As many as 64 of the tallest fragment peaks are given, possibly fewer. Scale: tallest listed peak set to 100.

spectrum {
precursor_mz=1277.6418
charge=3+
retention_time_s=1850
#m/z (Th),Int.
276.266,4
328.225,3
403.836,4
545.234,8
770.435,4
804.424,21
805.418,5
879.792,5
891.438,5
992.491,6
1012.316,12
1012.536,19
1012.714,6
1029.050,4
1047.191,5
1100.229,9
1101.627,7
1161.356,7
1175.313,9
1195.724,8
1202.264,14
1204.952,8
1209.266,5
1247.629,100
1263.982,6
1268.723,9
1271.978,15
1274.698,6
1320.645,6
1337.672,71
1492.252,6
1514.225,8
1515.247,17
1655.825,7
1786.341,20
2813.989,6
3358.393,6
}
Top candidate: unidentified

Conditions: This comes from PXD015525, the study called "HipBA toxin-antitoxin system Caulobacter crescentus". Organism(s): Caulobacter vibrioides NA1000. Sample conditions: strain: NA1000; material: cells; genotype: wild type; time: exponential phase; medium: PYE; extract: SCX fraction, IMAC phosphopeptide enrichment. The digesting enzyme was trypsin. Precursors were fragmented using HCD; instrument: Q Exactive.